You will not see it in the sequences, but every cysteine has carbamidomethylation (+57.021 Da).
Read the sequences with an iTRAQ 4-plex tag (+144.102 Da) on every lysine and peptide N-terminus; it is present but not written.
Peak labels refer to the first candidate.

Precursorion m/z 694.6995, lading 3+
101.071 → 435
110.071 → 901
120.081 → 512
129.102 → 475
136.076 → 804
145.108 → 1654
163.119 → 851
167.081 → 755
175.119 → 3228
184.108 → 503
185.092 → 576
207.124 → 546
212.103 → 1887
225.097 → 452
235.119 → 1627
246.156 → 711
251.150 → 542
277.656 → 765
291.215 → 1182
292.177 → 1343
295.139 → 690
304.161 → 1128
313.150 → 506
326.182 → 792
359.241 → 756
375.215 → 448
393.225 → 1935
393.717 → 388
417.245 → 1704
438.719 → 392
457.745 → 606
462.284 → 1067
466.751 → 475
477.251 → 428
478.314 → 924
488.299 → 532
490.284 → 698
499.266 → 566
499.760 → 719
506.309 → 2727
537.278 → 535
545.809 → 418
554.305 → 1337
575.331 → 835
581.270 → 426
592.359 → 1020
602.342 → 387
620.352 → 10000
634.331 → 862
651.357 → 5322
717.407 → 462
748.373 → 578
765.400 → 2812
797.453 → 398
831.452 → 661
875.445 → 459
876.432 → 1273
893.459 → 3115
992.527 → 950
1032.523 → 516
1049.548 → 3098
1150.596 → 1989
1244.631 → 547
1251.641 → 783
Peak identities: y1 +R (175.119), y2 +E (304.161), y3 +I (417.245), y4 +H (554.305), y4(2+) (277.656), y5 +P (651.357), y5(2+) (326.182), y6 +N (765.400), y7 +Q (893.459), y8 +V (992.527), y9 +G (1049.548), y10 +T (1150.596), y11 +T (1251.641), b1 +F (292.177), b2 +T (393.225), b3 +L (506.309), b4 +N (620.352), b5 +P (717.407), b6 +N (831.452), y4-NH3 (537.278), y5-NH3 (634.331), y6-NH3 (748.373), y7-H2O (875.445), y7-NH3 (876.432), y7-NH3(2+) (438.719), y9-NH3 (1032.523), b2-H2O (375.215), b3-H2O (488.299), b4-H2O (602.342), a3 (478.314), a4 (592.359), int. NP-CO (184.108), int. PH-CO (207.124), int. NP (212.103), int. PH (235.119), int. HI (251.150), int. PNT-H2O (295.139), int. PNT (313.150), imm Q (101.071), imm H (110.071), imm F (120.081), whole tag (145.108)
Likeliest peptide: FTLNPNTTGVQNPHIER
Conf.: 0.99
Calculated mass: 2081.0776 Da
Explained intensity: 81%
Source protein: Dual specificity mitogen-activated protein kinase kinase 4 (Map2k4, P47809)
Location: 57-73
Protein's organism: Mus musculus
Neutral mass: 2081.077 Da
Order taken from the database: none

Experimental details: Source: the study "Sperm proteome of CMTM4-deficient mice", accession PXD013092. Sample species: Mus musculus. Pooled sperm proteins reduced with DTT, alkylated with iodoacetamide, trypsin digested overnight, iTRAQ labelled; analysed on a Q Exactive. The sample: material: sperm; itraq mix: Cmtm4 knockout and wild type. Digestion was done with trypsin. MS instrument: Q Exactive.